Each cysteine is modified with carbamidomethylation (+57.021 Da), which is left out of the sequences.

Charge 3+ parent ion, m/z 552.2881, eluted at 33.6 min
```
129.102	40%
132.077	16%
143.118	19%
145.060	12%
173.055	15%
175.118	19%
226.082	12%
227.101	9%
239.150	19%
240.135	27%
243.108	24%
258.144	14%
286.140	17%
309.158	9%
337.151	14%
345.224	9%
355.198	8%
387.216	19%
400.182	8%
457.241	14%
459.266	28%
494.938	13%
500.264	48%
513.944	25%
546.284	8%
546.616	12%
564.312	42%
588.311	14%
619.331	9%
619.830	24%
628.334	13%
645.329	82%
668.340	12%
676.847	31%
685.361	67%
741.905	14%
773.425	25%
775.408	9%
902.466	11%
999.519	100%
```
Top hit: DGLNQKPEKGENGIR (near certain, 99%)
Modified residues: none
Formula: C68H115N23O25
Bond coverage: 13 of 14
Protein match: Solute carrier family 15 member 1 (Slc15a1, Q9JIP7)
Protein positions: 476-490
Order not shown by the fragments: G13-I14
Peak identities: a(2) = 145.060, b(2) = 173.055, y(1) = 175.118, int PE = 227.101, int NQ = 243.108, a(3) = 258.144, b(3) = 286.140, y(3) = 345.224, int KPE = 355.198, y(7)++ = 387.216, b(4) = 400.182, y(12)+++ = 457.241, y(4) = 459.266, y(13)+++ = 494.938, y(9)++ = 500.264, y(14)+++ = 513.944, precursor-H2O+++ = 546.284, precursor-NH3+++ = 546.616, y(10)++ = 564.312, y(5) = 588.311, y(11)-H2O++ = 619.331, y(11)-NH3++ = 619.830, y(11)++ = 628.334, y(6) = 645.329, y(12)-NH3++ = 676.847, y(12)++ = 685.361, y(13)++ = 741.905, y(7) = 773.425, y(8) = 902.466, y(9) = 999.519

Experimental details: The sample was prepared from Mus musculus. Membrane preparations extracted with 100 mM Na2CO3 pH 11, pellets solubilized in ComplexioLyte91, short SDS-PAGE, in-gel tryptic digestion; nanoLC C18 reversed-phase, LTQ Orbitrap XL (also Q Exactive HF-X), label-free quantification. Sample conditions: genotype: wild type; material: intestine; extract: integral membrane fraction (carbonate-extracted); time: adult. The protease here was trypsin.